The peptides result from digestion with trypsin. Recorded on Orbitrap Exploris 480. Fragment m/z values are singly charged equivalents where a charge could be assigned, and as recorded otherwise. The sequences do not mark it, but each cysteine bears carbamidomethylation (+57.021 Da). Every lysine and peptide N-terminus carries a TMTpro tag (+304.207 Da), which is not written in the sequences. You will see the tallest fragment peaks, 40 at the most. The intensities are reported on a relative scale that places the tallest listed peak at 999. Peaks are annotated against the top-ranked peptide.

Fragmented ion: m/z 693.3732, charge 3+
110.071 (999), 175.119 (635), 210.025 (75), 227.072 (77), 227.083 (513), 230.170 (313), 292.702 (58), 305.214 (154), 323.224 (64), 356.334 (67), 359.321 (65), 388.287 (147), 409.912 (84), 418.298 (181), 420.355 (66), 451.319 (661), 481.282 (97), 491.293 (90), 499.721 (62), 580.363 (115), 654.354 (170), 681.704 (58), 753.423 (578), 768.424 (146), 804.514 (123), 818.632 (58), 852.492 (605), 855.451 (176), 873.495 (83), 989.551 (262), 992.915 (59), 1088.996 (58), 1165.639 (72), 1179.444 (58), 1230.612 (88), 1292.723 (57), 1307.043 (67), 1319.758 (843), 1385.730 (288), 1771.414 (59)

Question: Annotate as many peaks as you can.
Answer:
| m/z | ion |
|---|---|
| 451.319 | y1 +K |
| 580.363 | y2 +E |
| 768.424 | y4 +GM |
| 855.451 | y5 +S |
| 491.293 | b1 +W |
| 654.354 | b2 +Y |
| 753.423 | b3 +V |
| 852.492 | b4 +V |
| 989.551 | b5 +H |
| 110.071 | imm(H) |
| 305.214 | tag ion |

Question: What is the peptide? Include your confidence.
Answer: WYVVHAYSGMEK 99%

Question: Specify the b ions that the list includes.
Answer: b1, b2, b3, b4 and b5.